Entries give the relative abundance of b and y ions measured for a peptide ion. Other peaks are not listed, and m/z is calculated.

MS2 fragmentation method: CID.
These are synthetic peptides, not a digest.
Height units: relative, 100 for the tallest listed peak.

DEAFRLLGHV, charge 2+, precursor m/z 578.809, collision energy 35
245.077	5	b2
255.145	6	y2
310.145	3	b5 2+
312.167	14	y3
316.114	4	b3
347.722	2	y6 2+
421.256	5	y7 2+
423.229	2	b7 2+
425.251	5	y4
451.740	1	b8 2+
456.774	25	y8 2+
463.182	6	b4
520.270	100	b9 2+
521.296	27	y9 2+
538.335	7	y5
619.283	6	b5
694.436	6	y6
732.367	11	b6
841.504	6	y7
845.452	36	b7
902.473	24	b8
912.541	7	y8
1039.532	5	b9

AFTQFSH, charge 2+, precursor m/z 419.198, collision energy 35
156.077	2	y1
219.113	40	b2
243.109	5	y2
310.145	18	y5 2+
320.160	11	b3
383.680	6	y6 2+
390.177	15	y3
448.219	3	b4
518.236	13	y4
595.287	3	b5
619.283	100	y5
682.320	1	b6

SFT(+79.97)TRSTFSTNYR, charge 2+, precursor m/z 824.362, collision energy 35
338.182	6	y2
380.655	1	b6 2+
394.190	6	y6 2+
416.122	1	b3
431.179	4	b7 2+
452.225	11	y3
488.230	3	y8 2+
504.713	2	b8 2+
517.169	3	b4
548.229	3	b9 2+
553.273	10	y4
566.281	100	y9 2+
598.753	2	b10 2+
616.805	3	y10 2+
640.305	28	y5
655.774	4	b11 2+
673.271	12	b5
707.312	6	y11 2+
737.306	15	b12 2+
760.303	38	b6
780.846	12	y12 2+
787.373	17	y6
861.350	1	b7
888.421	9	y7
975.453	30	y8
1008.419	6	b8
1131.554	1	y9
1196.498	1	b10
1310.541	2	b11
1473.605	4	b12

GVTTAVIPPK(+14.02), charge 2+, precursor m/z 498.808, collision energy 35
157.097	2	b2
258.181	5	y2
355.234	100	y3
359.193	3	b4
420.763	26	y8 2+
430.230	26	b5
468.318	27	y4
470.297	7	y9 2+
529.298	19	b6
567.386	48	y5
638.424	11	y6
642.382	84	b7
739.471	9	y7
836.488	1	b9
840.519	10	y8

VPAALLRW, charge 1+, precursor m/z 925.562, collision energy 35
339.203	5	b4
361.198	5	y2
452.287	18	b5
474.282	5	y3
565.371	26	b6
587.366	8	y4
658.404	16	y5
721.472	100	b7
729.441	18	y6
826.493	79	y7

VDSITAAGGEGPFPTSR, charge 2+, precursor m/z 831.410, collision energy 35
262.151	4	y2
302.135	3	b3
363.199	2	y3
415.219	2	b4
460.251	65	y4
516.266	3	b5
538.262	1	y11 2+
573.781	1	y12 2+
587.304	9	b6
607.320	3	y5
624.304	6	y13 2+
658.341	16	b7
680.846	5	y14 2+
704.373	32	y6
715.362	13	b8
724.362	11	y15 2+
761.394	89	y7
772.384	8	b9
781.876	1	y16 2+
890.437	16	y8
901.426	35	b10
947.458	41	y9
958.448	14	b11
1004.480	100	y10
1075.517	59	y11
1146.554	27	y12
1202.569	41	b13
1247.601	29	y13
1299.622	2	b14
1400.669	8	b15
1487.701	4	b16

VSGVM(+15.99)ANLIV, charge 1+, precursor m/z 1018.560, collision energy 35
490.233	2	b5
529.334	2	y5
561.270	2	b6
675.313	5	b7
676.370	5	y6
788.397	31	b8
901.481	100	b9
919.492	4	y9